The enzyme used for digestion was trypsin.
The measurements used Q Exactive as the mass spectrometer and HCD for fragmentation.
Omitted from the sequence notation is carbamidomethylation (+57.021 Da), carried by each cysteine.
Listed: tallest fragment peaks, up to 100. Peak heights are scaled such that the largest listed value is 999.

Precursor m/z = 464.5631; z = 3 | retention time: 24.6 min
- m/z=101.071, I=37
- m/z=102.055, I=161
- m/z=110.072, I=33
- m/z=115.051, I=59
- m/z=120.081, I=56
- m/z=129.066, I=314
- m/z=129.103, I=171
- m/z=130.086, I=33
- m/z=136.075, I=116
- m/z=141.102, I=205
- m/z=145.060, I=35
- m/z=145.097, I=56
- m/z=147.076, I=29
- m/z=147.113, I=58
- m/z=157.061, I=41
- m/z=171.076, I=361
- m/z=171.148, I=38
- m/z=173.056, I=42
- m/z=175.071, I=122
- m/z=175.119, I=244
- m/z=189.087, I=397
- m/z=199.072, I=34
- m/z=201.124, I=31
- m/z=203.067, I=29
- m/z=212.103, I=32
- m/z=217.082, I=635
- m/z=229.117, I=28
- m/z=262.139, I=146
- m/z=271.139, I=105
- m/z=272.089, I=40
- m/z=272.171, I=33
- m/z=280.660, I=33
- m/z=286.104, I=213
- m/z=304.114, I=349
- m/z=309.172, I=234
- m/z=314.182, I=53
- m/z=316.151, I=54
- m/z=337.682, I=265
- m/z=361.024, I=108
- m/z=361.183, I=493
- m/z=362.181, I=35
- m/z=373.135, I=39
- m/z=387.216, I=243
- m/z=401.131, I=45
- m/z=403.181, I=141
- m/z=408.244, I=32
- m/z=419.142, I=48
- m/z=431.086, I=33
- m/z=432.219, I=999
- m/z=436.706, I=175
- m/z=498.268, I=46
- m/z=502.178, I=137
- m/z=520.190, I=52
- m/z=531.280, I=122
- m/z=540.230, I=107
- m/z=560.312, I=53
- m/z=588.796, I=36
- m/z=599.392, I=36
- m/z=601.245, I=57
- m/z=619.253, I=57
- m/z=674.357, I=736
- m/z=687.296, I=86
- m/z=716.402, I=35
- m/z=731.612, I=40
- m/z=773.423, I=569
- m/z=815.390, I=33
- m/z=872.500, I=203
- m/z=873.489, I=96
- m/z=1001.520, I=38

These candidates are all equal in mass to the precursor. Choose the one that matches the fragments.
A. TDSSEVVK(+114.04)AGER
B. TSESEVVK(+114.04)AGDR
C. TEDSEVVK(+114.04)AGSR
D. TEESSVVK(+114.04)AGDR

Answer: A

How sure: 99%
Fragment assignments: 432.22 y_4; 674.36 y_5; 217.08 b_2; 773.42 y_6; 361.18 y_3; 189.09 a_2; 304.11 b_3; 129.07 internal AG; 337.68 y_5 2+; 175.12 y_1; 387.22 y_6 2+; 286.10 b_3-H2O; 872.50 y_7; 102.06 imm. E; 403.18 internal SSEV; 502.18 b_5-H2O; 175.07 internal SS; 619.25 b_6; 601.25 b_6-H2O; 316.15 internal SEV; 314.18 internal K(+114.04)A; 520.19 b_5; 419.14 internal DSSE; 157.06 internal SS-H2O; 373.14 b_4-H2O; 101.07 internal AG-CO; 199.07 b_2-H2O; 201.12 internal EV-CO; 203.07 internal DS; 147.08 internal SS-CO; 229.12 internal EV